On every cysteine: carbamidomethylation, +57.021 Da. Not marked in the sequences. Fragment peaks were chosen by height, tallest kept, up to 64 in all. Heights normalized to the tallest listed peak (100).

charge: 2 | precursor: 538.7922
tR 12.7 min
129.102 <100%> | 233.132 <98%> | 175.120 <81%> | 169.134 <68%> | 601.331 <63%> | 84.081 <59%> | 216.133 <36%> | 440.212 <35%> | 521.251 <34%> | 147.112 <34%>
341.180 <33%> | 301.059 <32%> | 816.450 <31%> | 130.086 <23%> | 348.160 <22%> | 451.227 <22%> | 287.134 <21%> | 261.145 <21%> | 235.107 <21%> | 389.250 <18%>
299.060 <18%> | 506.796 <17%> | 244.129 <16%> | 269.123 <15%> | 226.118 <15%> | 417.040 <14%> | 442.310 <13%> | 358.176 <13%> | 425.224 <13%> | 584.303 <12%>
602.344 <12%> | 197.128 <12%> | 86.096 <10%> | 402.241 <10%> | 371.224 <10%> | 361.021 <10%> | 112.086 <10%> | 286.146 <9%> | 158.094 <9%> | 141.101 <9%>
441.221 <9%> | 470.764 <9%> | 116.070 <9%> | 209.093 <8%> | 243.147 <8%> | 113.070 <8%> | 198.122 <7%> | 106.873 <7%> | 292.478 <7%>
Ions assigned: 147.112 -> y1 +K, 389.250 -> y3 +KN, 601.331 -> y5 +PD, 816.450 -> y7 +SK, 348.160 -> b3 +M[Oxidation]IS, 129.102 -> y1-H2O, 130.086 -> y1-NH3, 243.147 -> y2-H2O, 244.129 -> y2-NH3, 584.303 -> y5-NH3, 197.128 -> b2-CH4SO, 233.132 -> a2, 506.796 -> prec-CH4SO++, 341.180 -> int(KPD), 84.081 -> immonium K-NH3, 86.096 -> immonium L/I
Top hit: M[Oxidation]ISKPDKNK [0.98]
PTMs: oxidation on M1; Elemental formula: C45H81N13O15S; Calculated monoisotopic mass: 1075.5696 Da; Precursor mass error: +0.2 ppm; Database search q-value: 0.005; Source protein: Large ribosomal subunit protein uL18 (rplR, Q97SU6); Protein positions: 1-9

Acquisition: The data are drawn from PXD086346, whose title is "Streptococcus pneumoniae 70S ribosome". Sample source (organism): Streptococcus pneumoniae TIGR4. enzyme=trypsin. Instrument | Q Exactive HF.